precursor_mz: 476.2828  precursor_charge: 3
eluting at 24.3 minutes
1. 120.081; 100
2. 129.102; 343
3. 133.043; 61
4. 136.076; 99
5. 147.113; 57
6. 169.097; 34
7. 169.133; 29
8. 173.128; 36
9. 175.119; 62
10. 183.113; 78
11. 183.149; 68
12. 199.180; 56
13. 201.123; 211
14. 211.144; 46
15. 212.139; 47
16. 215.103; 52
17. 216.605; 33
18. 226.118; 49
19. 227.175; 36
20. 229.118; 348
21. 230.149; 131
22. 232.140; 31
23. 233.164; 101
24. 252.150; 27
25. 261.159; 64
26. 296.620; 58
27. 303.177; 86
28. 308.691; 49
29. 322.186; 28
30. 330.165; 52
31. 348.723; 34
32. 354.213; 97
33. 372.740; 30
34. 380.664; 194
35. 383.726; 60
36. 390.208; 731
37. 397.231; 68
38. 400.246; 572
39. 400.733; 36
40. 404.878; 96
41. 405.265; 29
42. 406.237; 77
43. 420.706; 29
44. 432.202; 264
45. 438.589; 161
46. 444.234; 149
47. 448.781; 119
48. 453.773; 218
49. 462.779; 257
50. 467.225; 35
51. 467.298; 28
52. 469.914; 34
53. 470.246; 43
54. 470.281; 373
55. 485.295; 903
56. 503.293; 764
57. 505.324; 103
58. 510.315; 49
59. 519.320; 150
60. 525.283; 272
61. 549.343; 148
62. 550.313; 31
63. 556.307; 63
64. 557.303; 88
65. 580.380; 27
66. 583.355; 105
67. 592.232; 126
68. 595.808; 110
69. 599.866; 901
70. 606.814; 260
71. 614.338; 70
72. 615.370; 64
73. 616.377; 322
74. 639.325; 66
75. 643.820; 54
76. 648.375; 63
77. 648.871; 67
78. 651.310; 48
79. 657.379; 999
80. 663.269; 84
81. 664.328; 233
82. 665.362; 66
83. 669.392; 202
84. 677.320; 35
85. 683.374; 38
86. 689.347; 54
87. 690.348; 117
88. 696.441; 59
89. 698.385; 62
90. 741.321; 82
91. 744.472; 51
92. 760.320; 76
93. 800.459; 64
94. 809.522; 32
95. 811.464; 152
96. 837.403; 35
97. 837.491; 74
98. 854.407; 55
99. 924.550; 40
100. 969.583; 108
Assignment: LDTKPQKLLSAGR
Reliability: 0.99
PTMs: none
Elemental formula: C62H111N19O19
Share of listed intensity explained: 63%
Bonds covered: 11 of 12
Neutral mass: 1425.827 Da
Residues whose order the peaks leave open: P5-Q6
Fragment assignments: 175.119: y1+, 199.180: internal-LL-CO, 201.123: a2+, 212.139: internal-TK-H2O, 226.118: internal-PQ, 227.175: internal-LL, 229.118: b2+, 230.149: internal-TK, 232.140: y2+, 252.150: y5++, 303.177: y3+, 308.691: y6++, 330.165: b3+, 354.213: internal-KPQ, 372.740: y7++, 390.208: y4+, 397.231: b7-H2O++, 400.246: y11+++, 406.237: b7++, 438.589: y12+++, 453.773: b8-H2O++, 462.779: b8++, 467.298: internal-PQKL, 470.281: precursor-H2O+++, 485.295: y9++, 503.293: y5+, 510.315: b9-H2O++, 519.320: b9++, 549.343: y10++, 580.380: internal-PQKLL, 599.866: y11++, 616.377: y6+, 648.375: y12-H2O++, 648.871: y12-NH3++, 657.379: y12++, 665.362: b6-H2O+, 683.374: b6+, 744.472: y7+, 811.464: b7+, 924.550: b8+, 969.583: y9+
Likely interfering peptide: AAGKVELPAC[Carbamidomethyl]PC[Carbamidomethyl]R, 3+, precursor 476.91. Ions: 432.202: y3+, 556.307: b6+, 592.232: y4+, 663.269: y5+, 669.392: b7+, 760.320: y6+

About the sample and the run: Conditions of this sample: run type: standard. Peptide fragmentation: HCD. Sample: chemically synthesised peptides.